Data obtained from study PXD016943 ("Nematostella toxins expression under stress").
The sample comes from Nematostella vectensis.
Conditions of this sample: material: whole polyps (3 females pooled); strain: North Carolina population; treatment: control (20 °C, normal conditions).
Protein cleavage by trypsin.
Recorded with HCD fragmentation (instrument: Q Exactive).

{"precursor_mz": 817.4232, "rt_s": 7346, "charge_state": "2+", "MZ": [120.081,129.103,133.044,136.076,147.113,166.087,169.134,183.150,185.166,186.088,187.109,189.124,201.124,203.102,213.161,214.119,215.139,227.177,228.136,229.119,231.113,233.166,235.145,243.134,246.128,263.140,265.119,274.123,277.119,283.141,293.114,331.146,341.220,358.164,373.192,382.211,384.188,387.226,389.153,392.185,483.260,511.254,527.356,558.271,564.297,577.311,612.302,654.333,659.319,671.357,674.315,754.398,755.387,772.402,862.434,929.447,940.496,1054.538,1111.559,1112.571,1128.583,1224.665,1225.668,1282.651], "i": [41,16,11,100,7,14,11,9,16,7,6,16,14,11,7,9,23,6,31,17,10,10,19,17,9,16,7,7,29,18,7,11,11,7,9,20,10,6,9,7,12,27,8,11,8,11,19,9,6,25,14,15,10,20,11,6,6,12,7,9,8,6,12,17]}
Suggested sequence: INIC(+57.02)GLTPANVEYVA - very strong
Modifications: carbamidomethylation on C4
Intensity explained: 45%
Backbone bonds with an ion: 9 of 14
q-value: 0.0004
Observed mass: 1632.832 Da
Termini: one end was not made by the enzyme
Order not shown by the fragments: I1-N2, C4-G5, P8-A9, V11-E12, V14-A15
Ion assignments: imm C(cam) (133.044), imm Y (136.076), y2+ (189.124), b2+ (228.136), int(PAN) (283.141), int(IC(+57.02)G) (331.146), b3+ (341.220), int(PANV) (382.211), int(TPAN) (384.188), int(VEY) (392.185), int(PANVE) (511.254), b5+ (558.271), b6-NH3+ (654.333), b6+ (671.357), int(PANVEY) (674.315), b7-H2O+ (754.398), b7+ (772.402), y8+ (862.434), b9+ (940.496), b10+ (1054.538), b12+ (1282.651)